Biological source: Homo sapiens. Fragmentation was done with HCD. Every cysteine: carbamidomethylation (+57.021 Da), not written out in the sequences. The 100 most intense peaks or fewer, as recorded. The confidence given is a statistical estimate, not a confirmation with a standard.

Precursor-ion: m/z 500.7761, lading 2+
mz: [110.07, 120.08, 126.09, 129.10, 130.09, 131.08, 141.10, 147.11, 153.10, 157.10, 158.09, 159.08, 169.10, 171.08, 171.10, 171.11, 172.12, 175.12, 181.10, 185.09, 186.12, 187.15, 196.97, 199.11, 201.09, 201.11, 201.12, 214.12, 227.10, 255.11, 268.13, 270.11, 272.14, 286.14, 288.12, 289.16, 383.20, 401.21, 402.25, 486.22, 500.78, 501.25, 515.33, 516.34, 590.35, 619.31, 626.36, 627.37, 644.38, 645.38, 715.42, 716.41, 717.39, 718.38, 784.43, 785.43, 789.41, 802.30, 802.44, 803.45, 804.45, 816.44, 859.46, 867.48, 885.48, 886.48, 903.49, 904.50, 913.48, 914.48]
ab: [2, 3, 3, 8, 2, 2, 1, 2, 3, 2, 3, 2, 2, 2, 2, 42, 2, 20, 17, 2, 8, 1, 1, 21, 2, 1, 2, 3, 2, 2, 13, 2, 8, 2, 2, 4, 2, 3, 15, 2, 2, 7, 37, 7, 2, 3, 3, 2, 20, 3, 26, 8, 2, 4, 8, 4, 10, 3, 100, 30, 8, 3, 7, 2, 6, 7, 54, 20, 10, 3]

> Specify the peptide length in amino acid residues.
Its length is 9 residues.

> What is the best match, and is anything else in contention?
#1 PTSAELLNR, 99%

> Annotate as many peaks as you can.
175.12 y1; 289.16 y2; 402.25 y3; 515.33 y4; 644.38 y5; 715.42 y6; 802.44 y7; 903.49 y8; 199.11 b2; 286.14 b3; 486.22 b5; 158.09 y1-NH3; 272.14 y2-NH3; 626.36 y5-H2O; 784.43 y7-H2O; 885.48 y8-H2O; 181.10 b2-H2O; 268.13 b3-H2O; 171.11 a2; 500.78 prec²⁺; 131.08 internal-SA-CO; 159.08 internal-SA; 201.09 internal-AE; 270.11 internal-SAE-H2O; 288.12 internal-SAE; 401.21 internal-SAEL; 172.12 a2 isotope; 516.34 y4 isotope; 645.38 y5 isotope; 716.41 y6 isotope; 785.43 y7-H2O isotope; 803.45 y7 isotope; 804.45 y7 2nd isotope; 886.48 y8-H2O isotope; 904.50 y8 isotope

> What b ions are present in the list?
b2, b3 and b5.

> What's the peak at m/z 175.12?
The ion at m/z 175.12 is y1, corresponding to the last residue (R), charge 1+.